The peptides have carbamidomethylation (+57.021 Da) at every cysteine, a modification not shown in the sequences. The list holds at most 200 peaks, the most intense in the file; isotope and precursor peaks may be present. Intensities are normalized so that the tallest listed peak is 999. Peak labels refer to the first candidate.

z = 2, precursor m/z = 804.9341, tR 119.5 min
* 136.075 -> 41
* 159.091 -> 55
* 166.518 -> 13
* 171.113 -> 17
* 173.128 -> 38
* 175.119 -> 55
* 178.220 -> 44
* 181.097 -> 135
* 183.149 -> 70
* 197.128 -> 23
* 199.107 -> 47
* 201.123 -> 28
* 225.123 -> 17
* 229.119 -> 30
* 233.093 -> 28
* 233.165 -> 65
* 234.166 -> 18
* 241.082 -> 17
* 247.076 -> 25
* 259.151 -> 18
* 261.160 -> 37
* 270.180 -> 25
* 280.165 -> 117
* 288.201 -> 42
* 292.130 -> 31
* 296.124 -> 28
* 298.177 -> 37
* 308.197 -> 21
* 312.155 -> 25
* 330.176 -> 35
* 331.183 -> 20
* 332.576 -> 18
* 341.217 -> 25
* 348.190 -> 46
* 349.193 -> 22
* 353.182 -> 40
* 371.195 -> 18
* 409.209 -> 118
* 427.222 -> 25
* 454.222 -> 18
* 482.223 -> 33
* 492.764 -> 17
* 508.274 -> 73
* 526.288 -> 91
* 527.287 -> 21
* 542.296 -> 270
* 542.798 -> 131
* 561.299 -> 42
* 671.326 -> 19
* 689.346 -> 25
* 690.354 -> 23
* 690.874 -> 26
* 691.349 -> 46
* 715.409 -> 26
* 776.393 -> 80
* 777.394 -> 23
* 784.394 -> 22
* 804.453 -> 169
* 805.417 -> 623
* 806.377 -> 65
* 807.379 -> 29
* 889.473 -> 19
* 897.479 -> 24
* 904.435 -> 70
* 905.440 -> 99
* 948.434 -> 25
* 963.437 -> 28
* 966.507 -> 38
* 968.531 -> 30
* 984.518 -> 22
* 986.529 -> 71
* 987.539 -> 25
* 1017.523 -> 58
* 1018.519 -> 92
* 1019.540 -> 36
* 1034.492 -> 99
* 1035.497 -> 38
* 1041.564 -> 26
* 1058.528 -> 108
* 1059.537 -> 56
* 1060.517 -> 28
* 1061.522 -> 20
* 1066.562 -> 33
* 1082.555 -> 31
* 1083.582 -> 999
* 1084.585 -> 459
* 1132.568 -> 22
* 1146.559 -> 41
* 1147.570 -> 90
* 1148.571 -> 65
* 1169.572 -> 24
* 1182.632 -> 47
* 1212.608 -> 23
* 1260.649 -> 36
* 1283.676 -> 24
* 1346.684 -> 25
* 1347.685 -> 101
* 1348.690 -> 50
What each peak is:
* 776.39 = y6
* 889.47 = y7 +L
* 986.53 = y8 +P
* 1083.58 = y9 +P
* 542.30 = y9^2
* 1182.63 = y10 +V
* 1283.68 = y11 +T
* 690.87 = y12^2 +P
* 229.12 = b2 +LD
* 427.22 = b4 +PT
* 526.29 = b5 +V
* 968.53 = y8-H2O
* 1066.56 = y9-NH3
* 409.21 = b4-H2O
* 508.27 = b5-H2O
* 201.12 = a2
* 298.18 = a3
* 171.11 = int. PT-CO
* 181.10 = int. PT-H2O
* 197.13 = int. VP
* 199.11 = int. PT
* 308.20 = int. PPL
* 527.29 = b5+i
* 542.80 = y9^2+i
* 777.39 = y6+i
* 987.54 = y8+i
* 1084.59 = y9+i
Ranked matches:
1. LDPTVPPLPFREEV (confidence 0.99)
Modifications: none | Chemical formula: C75H117N17O22 | Calculated mass: 1607.8559 Da | Precursor mass error: -1.4 ppm | Share of listed intensity explained: 45% | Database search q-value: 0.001 | Protein's organism: Homo sapiens | Order not shown by the fragments: L1-D2, P9-V14

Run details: Organism of origin: Homo sapiens. Proteins were digested with trypsin. MS instrument: Orbitrap Fusion Lumos.